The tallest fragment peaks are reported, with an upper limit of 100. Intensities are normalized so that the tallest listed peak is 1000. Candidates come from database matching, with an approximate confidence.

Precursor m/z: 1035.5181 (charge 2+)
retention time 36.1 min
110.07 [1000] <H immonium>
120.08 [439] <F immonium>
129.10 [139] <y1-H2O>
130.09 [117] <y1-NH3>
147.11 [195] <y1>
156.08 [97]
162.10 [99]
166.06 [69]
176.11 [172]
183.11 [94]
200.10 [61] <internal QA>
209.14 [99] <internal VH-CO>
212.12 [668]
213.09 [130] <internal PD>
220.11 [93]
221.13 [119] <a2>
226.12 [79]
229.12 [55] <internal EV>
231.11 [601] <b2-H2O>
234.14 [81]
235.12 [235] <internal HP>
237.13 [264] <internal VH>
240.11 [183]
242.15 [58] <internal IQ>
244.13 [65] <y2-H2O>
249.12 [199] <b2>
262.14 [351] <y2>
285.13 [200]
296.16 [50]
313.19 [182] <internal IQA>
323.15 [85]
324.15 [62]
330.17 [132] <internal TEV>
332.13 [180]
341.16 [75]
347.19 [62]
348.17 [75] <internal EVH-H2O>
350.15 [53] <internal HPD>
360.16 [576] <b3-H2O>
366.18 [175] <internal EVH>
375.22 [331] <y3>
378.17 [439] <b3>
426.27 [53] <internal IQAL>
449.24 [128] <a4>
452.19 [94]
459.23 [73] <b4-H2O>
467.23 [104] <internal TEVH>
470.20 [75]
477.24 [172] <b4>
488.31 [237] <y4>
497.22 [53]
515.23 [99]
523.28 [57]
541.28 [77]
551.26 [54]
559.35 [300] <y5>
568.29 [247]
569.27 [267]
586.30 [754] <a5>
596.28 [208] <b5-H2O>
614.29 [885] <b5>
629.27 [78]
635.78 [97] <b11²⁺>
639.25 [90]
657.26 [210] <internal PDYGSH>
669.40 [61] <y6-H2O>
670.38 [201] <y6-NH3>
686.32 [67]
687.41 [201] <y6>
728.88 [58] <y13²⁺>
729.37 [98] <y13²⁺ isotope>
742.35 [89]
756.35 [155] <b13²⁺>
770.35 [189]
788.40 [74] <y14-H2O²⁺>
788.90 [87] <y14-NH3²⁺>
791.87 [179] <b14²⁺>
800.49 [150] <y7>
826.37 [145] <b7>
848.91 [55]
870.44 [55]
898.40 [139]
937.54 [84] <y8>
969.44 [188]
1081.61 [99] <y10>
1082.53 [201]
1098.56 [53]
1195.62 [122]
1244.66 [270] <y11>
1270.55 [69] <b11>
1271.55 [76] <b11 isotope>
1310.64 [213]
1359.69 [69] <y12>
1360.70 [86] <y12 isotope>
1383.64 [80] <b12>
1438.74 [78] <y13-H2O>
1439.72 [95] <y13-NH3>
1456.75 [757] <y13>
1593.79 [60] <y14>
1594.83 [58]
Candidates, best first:
  FTEVHPDYGSHIQALLDK (confidence 99%)
Modified residues: none | Molecular formula: C94H140N24O29 | Calculated monoisotopic mass: 2069.0218 Da | Intensity explained: 72% | Bond coverage: 15 of 17 | Organism: Homo sapiens

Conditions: The sample under study is from Homo sapiens. The technique used to fragment the peptides was HCD.